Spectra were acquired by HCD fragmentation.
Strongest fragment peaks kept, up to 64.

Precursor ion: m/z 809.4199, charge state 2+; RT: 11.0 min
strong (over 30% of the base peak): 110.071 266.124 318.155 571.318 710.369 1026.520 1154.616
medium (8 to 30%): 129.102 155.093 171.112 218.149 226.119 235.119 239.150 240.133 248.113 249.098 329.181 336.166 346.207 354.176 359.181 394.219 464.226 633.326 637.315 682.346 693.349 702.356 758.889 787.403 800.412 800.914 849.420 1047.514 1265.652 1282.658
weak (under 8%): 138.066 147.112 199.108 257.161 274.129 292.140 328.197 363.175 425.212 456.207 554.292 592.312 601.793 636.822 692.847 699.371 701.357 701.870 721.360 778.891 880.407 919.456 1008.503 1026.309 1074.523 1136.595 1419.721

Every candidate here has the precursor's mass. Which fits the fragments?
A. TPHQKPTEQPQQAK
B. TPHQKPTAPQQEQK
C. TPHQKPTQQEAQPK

Choice A (TPHQKPTEQPQQAK).

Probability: 0.99
Peak assignments: 147.11 [y1 +K], 218.15 [y2 +A], 346.21 [y3 +Q], 571.32 [y5 +PQ], 699.37 [y6 +Q], 1026.52 [y9 +PTE], 1154.62 [y10 +K], 1282.66 [y11 +Q], 1419.72 [y12 +H], 710.37 [y12^2+], 758.89 [y13^2+ +P], 199.11 [b2 +TP], 336.17 [b3 +H], 464.23 [b4 +Q], 592.31 [b5 +K], 919.46 [b8 +PTE], 1047.51 [b9 +Q], 636.82 [b11^2+ +PQ], 129.10 [y1-18], 328.20 [y3-18], 329.18 [y3-17], 554.29 [y5-17], 682.35 [y6-17], 1008.50 [y9-18], 1136.60 [y10-18], 1265.65 [y11-17], 633.33 [y11-17^2+], 701.36 [y12-18^2+], 701.87 [y12-17^2+], 318.16 [b3-18], 171.11 [a2], 800.41 [precursor-18^2+], 800.91 [precursor-17^2+], 226.12 [int(QP)], 235.12 [int(PH)], 257.16 [int(QK)], 266.12 [int(HQ)], 354.18 [int(QPQ)], 363.18 [int(PHQ)], 394.22 [int(HQK)], 425.21 [int(PQQA)], 456.21 [int(PTEQ)], 110.07 [immonium H]